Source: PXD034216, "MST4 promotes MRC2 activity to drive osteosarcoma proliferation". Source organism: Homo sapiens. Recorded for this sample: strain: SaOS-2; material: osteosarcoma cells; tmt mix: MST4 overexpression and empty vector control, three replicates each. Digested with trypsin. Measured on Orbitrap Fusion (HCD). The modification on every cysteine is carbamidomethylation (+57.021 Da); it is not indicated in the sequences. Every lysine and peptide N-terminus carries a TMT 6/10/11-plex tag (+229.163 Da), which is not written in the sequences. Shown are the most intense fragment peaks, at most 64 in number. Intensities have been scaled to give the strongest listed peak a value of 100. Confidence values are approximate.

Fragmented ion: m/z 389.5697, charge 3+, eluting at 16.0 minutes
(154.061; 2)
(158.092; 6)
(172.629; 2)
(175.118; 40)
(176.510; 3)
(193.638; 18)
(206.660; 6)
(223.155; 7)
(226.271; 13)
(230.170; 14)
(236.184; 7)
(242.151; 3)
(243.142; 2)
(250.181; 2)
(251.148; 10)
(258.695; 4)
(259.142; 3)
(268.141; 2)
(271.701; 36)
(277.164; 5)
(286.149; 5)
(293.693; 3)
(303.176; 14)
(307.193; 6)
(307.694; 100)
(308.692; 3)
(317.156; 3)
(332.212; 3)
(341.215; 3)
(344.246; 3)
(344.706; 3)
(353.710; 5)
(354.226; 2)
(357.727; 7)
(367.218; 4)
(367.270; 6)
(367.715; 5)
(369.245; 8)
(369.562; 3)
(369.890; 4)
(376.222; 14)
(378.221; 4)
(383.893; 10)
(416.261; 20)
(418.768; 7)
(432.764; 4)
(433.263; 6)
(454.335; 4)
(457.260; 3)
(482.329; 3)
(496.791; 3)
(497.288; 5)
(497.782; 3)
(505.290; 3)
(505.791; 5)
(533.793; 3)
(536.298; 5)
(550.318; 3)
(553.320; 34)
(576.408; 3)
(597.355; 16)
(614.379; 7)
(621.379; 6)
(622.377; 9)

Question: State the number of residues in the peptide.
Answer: Residues: 7.

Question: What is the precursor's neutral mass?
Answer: In daltons, 1165.687, from (m/z − 1.00728) × 3.

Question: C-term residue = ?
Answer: Arginine [R].

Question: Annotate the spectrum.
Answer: [(175.12, "y1"), (303.18, "y2"), (416.26, "y3"), (553.32, "y4"), (277.16, "y4(2+)"), (193.64, "b1(2+)"), (250.18, "b2(2+)"), (614.38, "b3"), (307.69, "b3(2+)"), (376.22, "b4(2+)"), (432.76, "b5(2+)"), (496.79, "b6(2+)"), (158.09, "y1-NH3"), (286.15, "y2-NH3"), (536.30, "y4-NH3"), (482.33, "b2-NH3"), (597.36, "b3-NH3"), (367.22, "b4-H2O(2+)"), (383.89, "p-NH3(3+)"), (223.16, "internal-HL-CO"), (242.15, "internal-LQ"), (251.15, "internal-HL"), (230.17, "intact tag")]

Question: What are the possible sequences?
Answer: RLDHLQR
ID confidence: almost certain

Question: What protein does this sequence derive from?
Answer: Immunoglobulin-binding protein 1 (IGBP1, P78318), residues 98 to 104.

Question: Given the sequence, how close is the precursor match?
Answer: By calculation the m/z is 389.5700, which means an error of -0.9 ppm.

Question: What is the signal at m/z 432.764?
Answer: That's b5(2+) at m/z 432.764, in other words the first 5 residues (RLDHL), charge 2+.

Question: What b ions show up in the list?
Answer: b1, b2, b3, b4, b5 and b6.